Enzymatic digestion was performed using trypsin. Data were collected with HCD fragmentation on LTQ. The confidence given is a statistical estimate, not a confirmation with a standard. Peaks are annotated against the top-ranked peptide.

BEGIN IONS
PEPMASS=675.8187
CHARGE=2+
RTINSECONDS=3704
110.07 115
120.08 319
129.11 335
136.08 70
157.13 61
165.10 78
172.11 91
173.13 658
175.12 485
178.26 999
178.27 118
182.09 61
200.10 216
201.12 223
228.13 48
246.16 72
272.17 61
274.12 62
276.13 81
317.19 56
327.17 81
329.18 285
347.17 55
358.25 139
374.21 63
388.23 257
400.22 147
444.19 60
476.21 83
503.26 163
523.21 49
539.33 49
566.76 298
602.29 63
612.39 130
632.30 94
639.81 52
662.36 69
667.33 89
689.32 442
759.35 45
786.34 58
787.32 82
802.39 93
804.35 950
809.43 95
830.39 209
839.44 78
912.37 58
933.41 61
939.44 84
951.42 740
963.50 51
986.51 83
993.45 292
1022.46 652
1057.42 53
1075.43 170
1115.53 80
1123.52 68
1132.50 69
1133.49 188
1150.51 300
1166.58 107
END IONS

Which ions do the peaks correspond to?
175.12 y(1) +R, 246.16 y(2) +A, 317.19 y(3) +A, 388.23 y(4) +A, 503.26 y(5) +D, 632.30 y(6) +E, 689.32 y(7) +G, 804.35 y(8) +N(deam), 951.42 y(9) +F, 476.21 y(9)²⁺, 1022.46 y(10) +A, 1150.51 y(11) +Q, 201.12 b(2) +TV, 329.18 b(3) +Q, 400.22 b(4) +A, 786.34 y(8)-H2O, 787.32 y(8)-NH3, 933.41 y(9)-H2O, 1132.50 y(11)-H2O, 1133.49 y(11)-NH3, 566.76 y(11)-H2O²⁺, 173.13 a(2), 172.11 QA-CO internal, 200.10 QA internal, 228.13 VQ internal, 347.17 QAF internal, 120.08 imm(F)

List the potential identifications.
TVQAFN(deam)GEDAAAR, probability 99%

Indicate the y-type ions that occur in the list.
y1, y2, y3, y4, y5, y6, y7, y8, y9, y10 and y11.